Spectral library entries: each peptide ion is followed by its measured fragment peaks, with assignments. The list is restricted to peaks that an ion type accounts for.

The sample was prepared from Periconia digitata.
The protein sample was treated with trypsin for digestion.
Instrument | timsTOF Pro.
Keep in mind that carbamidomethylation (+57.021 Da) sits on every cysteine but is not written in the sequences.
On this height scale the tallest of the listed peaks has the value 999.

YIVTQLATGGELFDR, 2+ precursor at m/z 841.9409
277.152, 63 = b2
477.273, 66 = b4
588.305, 54 = b5-NH3
690.409, 64 = a6
700.405, 63 = b6-H2O
718.407, 154 = b6
736.357, 75 = y6
789.438, 122 = b7
793.384, 461 = y7
832.932, 35 = precursor-H2O 2+
833.429, 109 = precursor-NH3 2+
872.476, 57 = b8-H2O
894.426, 253 = y8
965.465, 457 = y9
1078.542, 312 = y10
1206.600, 65 = y11
1307.663, 160 = y12
1406.721, 187 = y13
1682.854, 999 = precursor
Confidence: confident